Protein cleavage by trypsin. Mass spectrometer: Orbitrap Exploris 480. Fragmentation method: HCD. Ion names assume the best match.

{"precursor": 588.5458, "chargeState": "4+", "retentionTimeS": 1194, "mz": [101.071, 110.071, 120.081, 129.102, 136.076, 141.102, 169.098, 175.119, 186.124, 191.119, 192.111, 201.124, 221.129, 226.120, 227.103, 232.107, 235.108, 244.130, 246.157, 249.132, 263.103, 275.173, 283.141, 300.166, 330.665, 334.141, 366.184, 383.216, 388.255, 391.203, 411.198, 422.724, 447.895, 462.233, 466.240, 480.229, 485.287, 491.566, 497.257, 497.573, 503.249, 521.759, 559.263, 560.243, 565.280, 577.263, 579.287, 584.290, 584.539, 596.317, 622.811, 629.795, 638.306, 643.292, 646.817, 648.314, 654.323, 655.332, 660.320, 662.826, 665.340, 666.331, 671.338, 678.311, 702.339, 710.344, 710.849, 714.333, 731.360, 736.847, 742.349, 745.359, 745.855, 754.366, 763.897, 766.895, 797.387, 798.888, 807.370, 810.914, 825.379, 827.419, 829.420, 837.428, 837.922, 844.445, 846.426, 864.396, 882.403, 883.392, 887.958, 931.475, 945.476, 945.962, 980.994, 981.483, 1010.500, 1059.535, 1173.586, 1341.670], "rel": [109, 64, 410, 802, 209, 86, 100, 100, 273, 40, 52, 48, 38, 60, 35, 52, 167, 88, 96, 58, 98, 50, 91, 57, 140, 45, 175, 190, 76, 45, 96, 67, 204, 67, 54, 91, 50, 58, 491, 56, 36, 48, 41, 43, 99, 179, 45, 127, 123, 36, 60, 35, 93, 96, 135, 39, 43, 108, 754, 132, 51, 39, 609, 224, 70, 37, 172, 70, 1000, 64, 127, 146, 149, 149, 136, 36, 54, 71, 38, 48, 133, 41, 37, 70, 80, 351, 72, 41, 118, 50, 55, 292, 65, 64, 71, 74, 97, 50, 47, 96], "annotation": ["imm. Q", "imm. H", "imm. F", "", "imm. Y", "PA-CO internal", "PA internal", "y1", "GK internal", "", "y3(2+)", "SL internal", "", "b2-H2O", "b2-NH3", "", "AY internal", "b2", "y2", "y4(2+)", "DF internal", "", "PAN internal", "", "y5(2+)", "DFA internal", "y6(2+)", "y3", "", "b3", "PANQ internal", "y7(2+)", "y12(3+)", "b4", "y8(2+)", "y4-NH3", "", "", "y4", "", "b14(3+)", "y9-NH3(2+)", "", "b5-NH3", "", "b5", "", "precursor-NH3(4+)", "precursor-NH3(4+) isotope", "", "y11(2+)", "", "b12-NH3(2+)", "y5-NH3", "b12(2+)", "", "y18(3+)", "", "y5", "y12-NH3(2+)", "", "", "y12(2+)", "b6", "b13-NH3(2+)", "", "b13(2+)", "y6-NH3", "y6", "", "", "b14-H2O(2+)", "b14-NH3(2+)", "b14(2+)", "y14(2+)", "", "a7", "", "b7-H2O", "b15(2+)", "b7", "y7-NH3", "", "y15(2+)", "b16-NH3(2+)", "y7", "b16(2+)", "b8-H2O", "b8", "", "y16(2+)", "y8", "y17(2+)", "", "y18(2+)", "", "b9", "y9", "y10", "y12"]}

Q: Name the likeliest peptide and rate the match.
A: KDFADTFGKPANQSLAYNHAR - 99%

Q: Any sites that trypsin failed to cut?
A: The missed-cleavage count is 1, with no cut after K1.

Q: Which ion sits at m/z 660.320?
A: m/z 660.320 represents y5, namely the last 5 residues (YNHAR), charge 1+.

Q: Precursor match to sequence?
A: theoretical_mz=588.5436; error=+3.7 ppm.